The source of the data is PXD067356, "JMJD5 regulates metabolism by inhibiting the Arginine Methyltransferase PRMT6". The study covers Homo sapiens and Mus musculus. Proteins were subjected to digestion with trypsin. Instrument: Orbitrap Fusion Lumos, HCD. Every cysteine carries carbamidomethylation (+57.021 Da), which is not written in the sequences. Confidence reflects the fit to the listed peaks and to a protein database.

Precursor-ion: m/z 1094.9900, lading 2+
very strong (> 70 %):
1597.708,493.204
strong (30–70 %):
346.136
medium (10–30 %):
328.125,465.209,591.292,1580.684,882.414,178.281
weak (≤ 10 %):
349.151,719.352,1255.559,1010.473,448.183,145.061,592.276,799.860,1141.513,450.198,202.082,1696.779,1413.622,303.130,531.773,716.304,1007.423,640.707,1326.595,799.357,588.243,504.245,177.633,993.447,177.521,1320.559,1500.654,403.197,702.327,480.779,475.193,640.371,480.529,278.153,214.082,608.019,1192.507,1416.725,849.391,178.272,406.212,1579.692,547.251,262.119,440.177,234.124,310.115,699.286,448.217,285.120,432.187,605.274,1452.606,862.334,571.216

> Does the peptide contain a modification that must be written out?
Yes, it is modified: carbamylation on the N-terminus.

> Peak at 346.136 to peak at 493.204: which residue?
Peak-to-peak difference 147.068; matches phenylalanine (F), residue mass 147.068.

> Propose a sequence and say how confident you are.
1. (carb)-TSNFVPSSANMQYQGQQMK (prob. 0.90)

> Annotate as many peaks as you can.
145.061 b_1; 202.082 internal SN; 214.082 b_2-H2O; 234.124 internal NF-CO; 262.119 internal NF; 278.153 y_2; 328.125 b_3-H2O; 346.136 b_3; 349.151 internal SNF; 406.212 y_3; 448.217 internal SNFV; 465.209 a_4; 475.193 b_4-H2O; 493.204 b_4; 588.243 internal PSSANM; 591.292 y_5; 592.276 b_5; 702.327 y_6-NH3; 719.352 y_6; 799.357 y_14^2; 799.860 y_14^2 M+1; 882.414 y_7; 993.447 y_8-NH3; 1010.473 y_8; 1141.513 y_9; 1255.559 y_10; 1326.595 y_11; 1413.622 y_12; 1500.654 y_13; 1579.692 y_14-H2O; 1580.684 b_14-H2O; 1597.708 y_14; 1696.779 y_15

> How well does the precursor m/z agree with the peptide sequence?
Compared with the calculated m/z (1094.9911), the error amounts to -1.0 ppm.